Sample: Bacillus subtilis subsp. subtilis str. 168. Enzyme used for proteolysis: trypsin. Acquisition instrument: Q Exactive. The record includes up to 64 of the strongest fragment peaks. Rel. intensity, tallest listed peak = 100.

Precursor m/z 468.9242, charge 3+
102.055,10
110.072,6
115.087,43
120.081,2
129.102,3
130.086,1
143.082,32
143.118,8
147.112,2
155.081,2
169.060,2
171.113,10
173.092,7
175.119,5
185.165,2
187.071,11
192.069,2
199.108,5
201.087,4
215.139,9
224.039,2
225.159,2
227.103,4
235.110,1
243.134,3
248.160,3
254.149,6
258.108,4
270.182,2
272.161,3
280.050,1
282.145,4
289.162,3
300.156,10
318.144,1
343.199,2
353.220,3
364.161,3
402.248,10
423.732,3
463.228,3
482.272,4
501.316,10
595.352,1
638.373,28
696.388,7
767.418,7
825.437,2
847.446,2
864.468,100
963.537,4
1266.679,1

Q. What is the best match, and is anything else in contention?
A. {"AAEGIVPEHVLNR": "almost certain"}

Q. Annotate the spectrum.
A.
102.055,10 imm E
110.072,6 imm H
115.087,43 a2
120.081,2 unassigned
129.102,3 unassigned
130.086,1 unassigned
143.082,32 b2
143.118,8 int. GI-CO
147.112,2 unassigned
155.081,2 unassigned
169.060,2 int. EG-H2O
171.113,10 int. GI
173.092,7 int. AE-CO
175.119,5 y1
185.165,2 unassigned
187.071,11 int. EG
192.069,2 unassigned
199.108,5 int. PE-CO
201.087,4 int. AE
215.139,9 unassigned
224.039,2 unassigned
225.159,2 unassigned
227.103,4 int. PE
235.110,1 unassigned
243.134,3 unassigned
248.160,3 unassigned
254.149,6 unassigned
258.108,4 int. AEG
270.182,2 int. GIV
272.161,3 unassigned
280.050,1 unassigned
282.145,4 int. EGI-H2O
289.162,3 y2
300.156,10 int. EGI
318.144,1 unassigned
343.199,2 unassigned
353.220,3 unassigned
364.161,3 int. PEH
402.248,10 y3
423.732,3 y7-H2O++
463.228,3 int. VPEH
482.272,4 y8++
501.316,10 y4
595.352,1 unassigned
638.373,28 y5
696.388,7 unassigned
767.418,7 y6
825.437,2 unassigned
847.446,2 y7-NH3
864.468,100 y7
963.537,4 y8
1266.679,1 unassigned

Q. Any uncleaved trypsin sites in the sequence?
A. None.

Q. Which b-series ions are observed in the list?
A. b2.

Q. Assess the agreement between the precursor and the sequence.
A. The calculated value is m/z 468.9246, and the resulting error is -1.0 ppm.

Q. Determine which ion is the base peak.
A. The ion y7 accounts for m/z 864.468: the last 7 residues (PEHVLNR), charge 1+.